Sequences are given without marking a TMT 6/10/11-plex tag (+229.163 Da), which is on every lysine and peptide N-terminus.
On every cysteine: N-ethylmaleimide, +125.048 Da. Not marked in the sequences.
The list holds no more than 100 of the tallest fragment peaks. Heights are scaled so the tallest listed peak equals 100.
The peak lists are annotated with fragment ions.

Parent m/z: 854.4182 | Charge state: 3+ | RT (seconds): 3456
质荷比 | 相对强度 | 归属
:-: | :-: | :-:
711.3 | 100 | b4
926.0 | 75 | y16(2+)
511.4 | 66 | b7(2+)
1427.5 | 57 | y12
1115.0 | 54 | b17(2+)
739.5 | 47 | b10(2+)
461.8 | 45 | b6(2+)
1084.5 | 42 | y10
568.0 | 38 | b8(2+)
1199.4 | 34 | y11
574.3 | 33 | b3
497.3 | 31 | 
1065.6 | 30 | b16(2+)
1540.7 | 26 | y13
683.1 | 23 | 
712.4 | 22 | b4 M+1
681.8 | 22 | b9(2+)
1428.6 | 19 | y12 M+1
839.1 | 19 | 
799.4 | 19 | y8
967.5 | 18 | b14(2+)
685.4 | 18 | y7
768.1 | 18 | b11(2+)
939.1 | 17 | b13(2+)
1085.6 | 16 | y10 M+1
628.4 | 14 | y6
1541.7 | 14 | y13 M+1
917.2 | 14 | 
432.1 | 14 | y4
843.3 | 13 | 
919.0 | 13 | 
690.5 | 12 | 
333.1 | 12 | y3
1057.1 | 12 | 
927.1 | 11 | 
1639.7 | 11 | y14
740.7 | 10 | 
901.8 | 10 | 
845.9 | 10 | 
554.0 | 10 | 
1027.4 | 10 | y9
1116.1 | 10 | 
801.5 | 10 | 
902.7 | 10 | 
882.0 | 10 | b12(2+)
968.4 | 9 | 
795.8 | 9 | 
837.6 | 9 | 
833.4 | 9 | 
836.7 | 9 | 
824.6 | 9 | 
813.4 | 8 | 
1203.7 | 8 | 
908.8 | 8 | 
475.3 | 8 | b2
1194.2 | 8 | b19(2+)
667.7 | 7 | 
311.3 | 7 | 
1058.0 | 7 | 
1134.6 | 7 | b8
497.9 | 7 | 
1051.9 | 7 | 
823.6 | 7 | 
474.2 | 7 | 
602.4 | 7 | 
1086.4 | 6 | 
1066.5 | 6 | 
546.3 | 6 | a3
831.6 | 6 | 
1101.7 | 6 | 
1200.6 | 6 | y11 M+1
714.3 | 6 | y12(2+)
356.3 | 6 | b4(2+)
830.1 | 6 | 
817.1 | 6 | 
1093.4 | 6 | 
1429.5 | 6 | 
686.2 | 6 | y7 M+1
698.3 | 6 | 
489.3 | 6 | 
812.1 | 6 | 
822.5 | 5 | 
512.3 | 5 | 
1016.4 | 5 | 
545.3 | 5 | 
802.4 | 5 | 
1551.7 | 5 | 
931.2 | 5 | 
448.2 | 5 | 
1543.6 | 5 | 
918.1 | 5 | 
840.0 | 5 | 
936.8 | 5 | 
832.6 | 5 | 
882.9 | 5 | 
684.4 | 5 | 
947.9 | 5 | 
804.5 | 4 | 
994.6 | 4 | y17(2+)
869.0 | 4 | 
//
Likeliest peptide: NMVHPNVICDGCNGPVVGTR
Est. probability: 99%
Modified residues: only the fixed ones; Calculated monoisotopic mass: 2560.2188 Da; Matched intensity: 66%; Species: Mus musculus; Measured neutral mass: 2560.233 Da

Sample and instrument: The sample was taken from Mus musculus. Peptides were produced with trypsin as the protease. Data were collected with CID fragmentation on LTQ Orbitrap Velos. Fragment m/z values are accurate only to about 0.5.